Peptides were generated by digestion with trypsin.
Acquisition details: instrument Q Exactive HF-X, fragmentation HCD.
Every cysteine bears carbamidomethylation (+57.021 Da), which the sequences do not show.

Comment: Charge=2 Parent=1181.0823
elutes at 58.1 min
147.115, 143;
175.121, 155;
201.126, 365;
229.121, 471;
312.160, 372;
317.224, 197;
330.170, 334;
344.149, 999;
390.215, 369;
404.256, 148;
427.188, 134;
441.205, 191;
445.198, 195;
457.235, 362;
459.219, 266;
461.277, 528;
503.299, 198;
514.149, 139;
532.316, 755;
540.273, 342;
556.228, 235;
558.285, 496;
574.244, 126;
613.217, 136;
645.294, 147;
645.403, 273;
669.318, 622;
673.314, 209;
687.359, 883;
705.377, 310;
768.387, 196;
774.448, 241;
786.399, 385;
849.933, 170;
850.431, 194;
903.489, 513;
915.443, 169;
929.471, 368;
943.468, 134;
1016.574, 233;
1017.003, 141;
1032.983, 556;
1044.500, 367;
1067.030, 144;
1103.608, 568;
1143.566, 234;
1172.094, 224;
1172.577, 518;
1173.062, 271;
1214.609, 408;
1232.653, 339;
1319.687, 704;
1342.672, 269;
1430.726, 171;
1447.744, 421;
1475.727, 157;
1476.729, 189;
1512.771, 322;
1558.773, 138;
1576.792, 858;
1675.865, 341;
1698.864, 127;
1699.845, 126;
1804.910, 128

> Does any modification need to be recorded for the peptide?
Yes, it is modified: oxidation on W16.

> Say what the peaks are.
175.121: y1
390.215: y3
503.299: y4
705.377: y5
929.471: y7
1044.500: y8
1143.566: y9
1214.609: y10
1342.672: y11
1512.771: y13
1698.864: y14
849.933: y14++
1067.030: y18++
229.121: b2
330.170: b3
312.160: b3-H2O
645.294: b6-H2O
201.126: a2
1172.577: prec-NH3++
850.431: y14++ iso1

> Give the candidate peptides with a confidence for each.
EVTFGEWGLQAVDSHW(ox)ITNR
P(correct): 90%
Other possibilities: -

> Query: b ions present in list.
b2 and b3.

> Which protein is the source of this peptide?
Large ribosomal subunit protein uL16 (rplP, A0AAW9JV74, Carnobacterium maltaromaticum), residues 26 to 45; it is shared, with other genes numbering 1.